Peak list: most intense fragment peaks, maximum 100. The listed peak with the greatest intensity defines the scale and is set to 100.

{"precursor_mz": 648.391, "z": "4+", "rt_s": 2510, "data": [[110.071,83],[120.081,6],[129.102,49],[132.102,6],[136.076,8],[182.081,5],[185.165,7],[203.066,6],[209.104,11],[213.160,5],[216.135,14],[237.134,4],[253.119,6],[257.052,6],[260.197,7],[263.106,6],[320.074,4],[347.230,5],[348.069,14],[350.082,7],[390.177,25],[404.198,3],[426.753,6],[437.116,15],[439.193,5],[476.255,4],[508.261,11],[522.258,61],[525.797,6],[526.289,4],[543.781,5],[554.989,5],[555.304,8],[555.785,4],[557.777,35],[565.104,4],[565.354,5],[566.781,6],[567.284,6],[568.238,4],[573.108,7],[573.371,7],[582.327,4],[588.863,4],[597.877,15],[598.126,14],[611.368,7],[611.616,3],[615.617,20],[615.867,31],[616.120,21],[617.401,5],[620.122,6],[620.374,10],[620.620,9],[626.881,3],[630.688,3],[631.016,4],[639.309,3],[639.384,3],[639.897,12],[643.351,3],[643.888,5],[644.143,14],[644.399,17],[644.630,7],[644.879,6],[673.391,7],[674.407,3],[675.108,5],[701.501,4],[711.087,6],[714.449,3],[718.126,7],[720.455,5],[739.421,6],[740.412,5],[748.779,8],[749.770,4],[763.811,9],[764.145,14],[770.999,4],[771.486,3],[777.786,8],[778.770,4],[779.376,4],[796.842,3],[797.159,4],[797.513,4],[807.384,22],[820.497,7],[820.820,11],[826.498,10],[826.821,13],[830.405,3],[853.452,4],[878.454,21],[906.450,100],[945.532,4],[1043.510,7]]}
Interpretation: SDVHEVRKVLGEKGKNIKIISKI - 99%
PTMs: none
Formula: C115H204N34O33
Calculated mass: 2589.5330 Da
Cleavages seen: 15 of 22
Protein match: Pyruvate kinase PKM (PKM, P14618)
Location: 249-271
Protein's organism: Homo sapiens
Observed mass: 2589.535 Da
Fragment matches:
mz,ion
132.102,y1
260.197,y2
347.230,y3
701.501,y6
714.449,y13++
770.999,y14++
675.108,y18+++
718.126,y19+++
763.811,y20+++
573.108,y20++++
796.842,y21+++
597.877,y21++++
203.066,b2
439.193,b4
568.238,b5
476.255,b8++
525.797,b9++
582.327,b10++
739.421,b13++
554.989,b15+++
945.532,b17++
630.688,b17+++
673.391,b18+++
711.087,b19+++
748.779,b20+++
777.786,b21+++
820.497,b22+++
643.888,p-H2O++++
644.143,p-NH3++++
110.071,imm(H)
598.126,y21++++ isotope
644.399,p-NH3++++ isotope
764.145,y20+++ isotope

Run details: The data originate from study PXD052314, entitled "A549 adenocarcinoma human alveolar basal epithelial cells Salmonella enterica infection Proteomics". Organisms in this study: Escherichia coli and Homo sapiens. Sample conditions: strain: A549; material: cells. Measurement was carried out with no protease digestion. Instrument: Orbitrap Exploris 480, HCD.